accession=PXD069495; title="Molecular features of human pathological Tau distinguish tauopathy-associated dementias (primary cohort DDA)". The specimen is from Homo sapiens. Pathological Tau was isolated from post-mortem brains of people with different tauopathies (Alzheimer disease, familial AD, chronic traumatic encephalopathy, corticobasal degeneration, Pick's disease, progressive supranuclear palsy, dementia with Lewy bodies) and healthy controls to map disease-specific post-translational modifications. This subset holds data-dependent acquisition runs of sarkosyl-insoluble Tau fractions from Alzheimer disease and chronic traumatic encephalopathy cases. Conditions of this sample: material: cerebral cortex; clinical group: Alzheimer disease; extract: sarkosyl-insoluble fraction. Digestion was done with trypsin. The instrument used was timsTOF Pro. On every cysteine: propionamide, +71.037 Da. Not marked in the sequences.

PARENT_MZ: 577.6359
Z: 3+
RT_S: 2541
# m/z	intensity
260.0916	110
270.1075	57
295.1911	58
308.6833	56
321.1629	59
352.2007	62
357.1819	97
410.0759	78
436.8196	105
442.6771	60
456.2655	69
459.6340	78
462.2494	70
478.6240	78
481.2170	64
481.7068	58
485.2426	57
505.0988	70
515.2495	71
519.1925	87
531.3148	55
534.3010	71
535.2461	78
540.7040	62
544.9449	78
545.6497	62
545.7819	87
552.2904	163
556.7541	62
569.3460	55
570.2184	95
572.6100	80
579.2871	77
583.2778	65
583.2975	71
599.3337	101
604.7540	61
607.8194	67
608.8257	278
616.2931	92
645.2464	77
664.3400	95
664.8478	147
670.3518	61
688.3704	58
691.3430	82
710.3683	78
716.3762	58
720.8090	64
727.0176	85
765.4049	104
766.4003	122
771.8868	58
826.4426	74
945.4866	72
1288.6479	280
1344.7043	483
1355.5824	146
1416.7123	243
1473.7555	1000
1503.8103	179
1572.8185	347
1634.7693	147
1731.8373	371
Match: SAVEQLCLAESTRPR 0.90
Modified residues: only the fixed ones; Calculated monoisotopic mass: 1729.8781 Da; Mass error: +4.5 ppm; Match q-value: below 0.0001; Organism: Homo sapiens; Residues whose order the peaks leave open: S1-A2, C7-E10, S11-R15
Ions assigned: 1473.7555 = y12; 1344.7043 = y11; 1572.8185 = y13; 608.8257 = y10++; 552.2904 = y9++; 664.8478 = y11-NH3++ isotope; 599.3337 = y5-NH3; 664.3400 = y11-NH3++; 515.2495 = b5; 456.2655 = y8-H2O++; 308.6833 = y5++